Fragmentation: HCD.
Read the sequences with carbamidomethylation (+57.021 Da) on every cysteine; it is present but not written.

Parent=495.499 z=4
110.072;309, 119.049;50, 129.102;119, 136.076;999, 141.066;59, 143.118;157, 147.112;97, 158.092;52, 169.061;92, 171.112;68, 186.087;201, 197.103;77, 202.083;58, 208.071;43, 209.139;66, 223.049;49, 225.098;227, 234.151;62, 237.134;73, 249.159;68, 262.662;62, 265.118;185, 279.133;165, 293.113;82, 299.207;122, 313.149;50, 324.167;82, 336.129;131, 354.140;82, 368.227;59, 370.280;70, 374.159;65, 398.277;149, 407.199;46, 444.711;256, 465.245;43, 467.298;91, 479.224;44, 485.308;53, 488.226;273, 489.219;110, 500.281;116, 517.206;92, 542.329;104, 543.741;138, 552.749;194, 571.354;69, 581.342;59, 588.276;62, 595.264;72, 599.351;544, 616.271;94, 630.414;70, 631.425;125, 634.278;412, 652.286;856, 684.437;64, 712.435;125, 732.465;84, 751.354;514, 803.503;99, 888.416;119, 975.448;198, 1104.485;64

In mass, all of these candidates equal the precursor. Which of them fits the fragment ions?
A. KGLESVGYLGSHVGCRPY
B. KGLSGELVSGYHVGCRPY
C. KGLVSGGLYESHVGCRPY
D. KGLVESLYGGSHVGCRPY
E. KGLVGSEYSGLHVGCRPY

C
The b and y ions that match come to 9 for A, 7 for B, 17 for C, 10 for D and 9 for E.

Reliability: 99%
Annotated peaks: 279.133 y2; 595.264 y4; 652.286 y5; 751.354 y6; 888.416 y7; 444.711 y7++; 975.448 y8; 488.226 y8++; 1104.485 y9; 552.749 y9++; 634.278 y10++; 299.207 b3; 398.277 b4; 485.308 b5; 542.329 b6; 599.351 b7; 712.435 b8; 479.224 y8-H2O++; 543.741 y9-H2O++; 467.298 b5-H2O; 234.151 b5-H2O++; 262.662 b6-H2O++; 581.342 b7-H2O; 370.280 a4; 571.354 a7; 684.437 a8; 143.118 int(GL-CO); 171.112 int(GL); 197.103 int(SH-CO); 202.083 int(SGG); 209.139 int(HV-CO); 225.098 int(SH); 237.134 int(HV); 265.118 int(YE-CO); 293.113 int(YE); 324.167 int(SHV); 336.129 int(ESH-H2O); 354.140 int(ESH); 374.159 int(GCR); 517.206 int(YESH); 110.072 Imm-H; 136.076 Imm-Y